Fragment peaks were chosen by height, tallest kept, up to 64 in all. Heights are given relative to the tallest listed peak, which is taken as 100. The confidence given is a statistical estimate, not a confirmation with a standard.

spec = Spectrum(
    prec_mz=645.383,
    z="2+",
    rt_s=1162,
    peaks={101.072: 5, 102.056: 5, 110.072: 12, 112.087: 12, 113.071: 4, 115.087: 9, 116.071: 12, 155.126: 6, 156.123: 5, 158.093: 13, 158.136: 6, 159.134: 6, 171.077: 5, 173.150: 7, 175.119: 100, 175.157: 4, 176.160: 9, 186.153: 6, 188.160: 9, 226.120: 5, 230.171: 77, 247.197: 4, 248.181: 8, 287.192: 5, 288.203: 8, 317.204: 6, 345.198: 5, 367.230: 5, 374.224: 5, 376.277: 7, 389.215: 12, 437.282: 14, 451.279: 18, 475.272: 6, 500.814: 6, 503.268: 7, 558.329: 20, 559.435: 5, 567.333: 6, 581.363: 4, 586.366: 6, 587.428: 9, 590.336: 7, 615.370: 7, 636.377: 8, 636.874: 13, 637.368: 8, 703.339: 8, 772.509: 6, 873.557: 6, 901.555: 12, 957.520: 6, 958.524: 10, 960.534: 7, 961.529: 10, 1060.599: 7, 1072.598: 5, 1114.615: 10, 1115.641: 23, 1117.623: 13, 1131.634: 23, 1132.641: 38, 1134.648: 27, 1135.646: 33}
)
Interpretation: (+229.16)-K(+229.16)ANEVDR
How sure: 98%
Cleavages seen: 5 of 6; Order taken from the database: A2-N3
Assignments: immonium E = 102.056, immonium R-NH3 = 112.087, y1-NH3+ = 158.093, y1+ = 175.119, tag ion = 230.171, y3+ = 389.215, b4++ = 451.279, b5++ = 500.814, b6++ = 558.329, a1+ = 559.435, b1+ = 587.428, p-H2O++ = 636.377, p-NH3++ = 636.874, y6+ = 703.339, b3+ = 772.509, a4+ = 873.557, b4+ = 901.555, b6+ = 1115.641

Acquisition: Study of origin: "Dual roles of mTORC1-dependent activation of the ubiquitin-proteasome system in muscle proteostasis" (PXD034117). The analysed material came from Mus musculus. Conditions of this sample: material: skeletal muscle. The proteins had been digested by trypsin. Instrument used: Q Exactive HF.